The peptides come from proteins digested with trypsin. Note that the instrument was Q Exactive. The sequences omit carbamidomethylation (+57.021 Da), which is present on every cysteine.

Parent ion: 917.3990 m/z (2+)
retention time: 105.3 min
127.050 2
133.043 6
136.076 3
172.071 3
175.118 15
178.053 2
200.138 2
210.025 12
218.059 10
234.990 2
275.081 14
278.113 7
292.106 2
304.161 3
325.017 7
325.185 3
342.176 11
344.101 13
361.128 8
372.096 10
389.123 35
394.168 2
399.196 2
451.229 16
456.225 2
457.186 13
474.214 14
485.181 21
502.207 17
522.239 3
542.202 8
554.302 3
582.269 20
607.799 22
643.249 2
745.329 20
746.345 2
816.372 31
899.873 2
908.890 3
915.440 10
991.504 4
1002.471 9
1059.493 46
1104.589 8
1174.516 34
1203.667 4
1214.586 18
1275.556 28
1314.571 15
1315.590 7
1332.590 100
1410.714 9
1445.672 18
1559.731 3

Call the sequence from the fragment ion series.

Neutral precursor mass: 1832.783 Da, from m/z 917.3990 at charge 2+.

Take water plus a proton (19.018) as the start and read the y series from the C-terminus:
y1 175.118: +156.100 = R
y2 304.161: +129.043 = E
y3 451.229: +147.068 = F
y4 582.269: +131.040 = M
y5 745.329: +163.060 = Y
y6 816.372: +71.043 = A
y7 915.440: +99.068 = V
y8 1002.471: +87.031 = S
y9 1059.493: +57.022 = G
y10 1174.516: +115.023 = D
y11 1275.556: +101.040 = T
y12 1332.590: +57.034 = G
y13 1445.672: +113.082 = L/I
From the final y ion to the full peptide (MH+): 388.12 = residues left unassigned

We read the b series from the N-terminus, starting from a proton (1.007):
b2 218.059: +217.052 = perhaps C(+57.02) + G (order unknown)
b3 275.081: +57.022 = G
b4 389.123: +114.042 = N
b5 502.207: +113.084 = L/I

From these steps alone: (217.052 Da)GNLGTDGSVAYMFER. L = Leu or Ile.

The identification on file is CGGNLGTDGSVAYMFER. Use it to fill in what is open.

C[+57.0215]G accounts for the 217.052 gap (calc. 217.052).
Total: 1832.782 Da calculated, 1832.783 Da from the precursor.

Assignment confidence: firm, 99%
Explained peaks: 1332.590: y12, 1059.493: y9, 389.123: b4, 1174.516: y10, 816.372: y6, 1275.556: y11, 485.181: b5-17, 745.329: y5, 582.269: y4, 1445.672: y13, 502.207: b5, 451.229: y3, 1314.571: y12-18, 175.118: y1, 474.214: a5, 275.081: b3, 342.176: internal GGNL, 218.059: b2, 915.440: y7, 372.096: b4-17, 1002.471: y8, 542.202: b6-17, 361.128: a4, 133.043: a1, 304.161: y2, 136.076: immonium Y, 172.071: internal GN, 908.890: precursor-17^2+, 643.249: b7-17
Further peaks fit a co-eluting peptide: GGYFPVPPVDHDHEIR (2+), giving 278.113: b3, 554.302: y4, 1214.586: y10, 1410.714: y12